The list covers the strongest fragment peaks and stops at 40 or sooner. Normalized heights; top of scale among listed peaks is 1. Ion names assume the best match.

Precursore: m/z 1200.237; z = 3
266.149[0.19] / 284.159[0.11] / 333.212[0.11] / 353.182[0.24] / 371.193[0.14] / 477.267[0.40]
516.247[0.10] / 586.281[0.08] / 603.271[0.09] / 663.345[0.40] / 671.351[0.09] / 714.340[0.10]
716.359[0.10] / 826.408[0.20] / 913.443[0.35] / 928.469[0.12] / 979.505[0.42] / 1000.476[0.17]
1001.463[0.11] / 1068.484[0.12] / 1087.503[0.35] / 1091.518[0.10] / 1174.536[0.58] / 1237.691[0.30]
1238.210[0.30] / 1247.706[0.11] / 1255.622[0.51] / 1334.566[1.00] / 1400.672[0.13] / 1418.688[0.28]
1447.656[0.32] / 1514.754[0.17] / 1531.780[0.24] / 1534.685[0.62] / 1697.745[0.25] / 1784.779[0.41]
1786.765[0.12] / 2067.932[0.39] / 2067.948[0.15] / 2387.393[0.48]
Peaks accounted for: 333.212 = y3 +SVK, 477.267 = y5 +GS, 663.345 = y6 +W, 826.408 = y7 +Y, 913.443 = y8 +S, 1000.476 = y9 +S, 1087.503 = y10 +S, 1174.536 = y11 +S, 1334.566 = y12 +C[Carbamidomethyl], 1447.656 = y13 +I, 1534.685 = y14 +S, 1697.745 = y15 +Y, 1784.779 = y16 +S, 2067.932 = y19 +PSV, 586.281 = b6, 714.340 = b7 +Q, 928.469 = b9 +TL, 1255.622 = b12 +QQA, 1418.688 = b13 +Y, 1531.780 = b14 +L, 1400.672 = b13-H2O, 1514.754 = b14-NH3, 266.149 = int PSV-H2O, 284.159 = int PSV, 371.193 = int GELA
Match: TNGELAQTLQQAYLPSVSYSIC[Carbamidomethyl]SSSSYWGSSVK
Confidence: very strong, 99%
Modifications: carbamidomethylation on C22 | Molecular formula: C157H240N40O55S | Bonds covered: 19 of 32 | Organism: Mus musculus | Measured neutral mass: 3597.689 Da

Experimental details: Derived from Mus musculus. Sample conditions: strain: NOD; material: pancreatic islets. The proteins had been digested by trypsin. Instrument: timsTOF. Where isotope peaks gave a fragment's charge, it was converted to its singly charged m/z.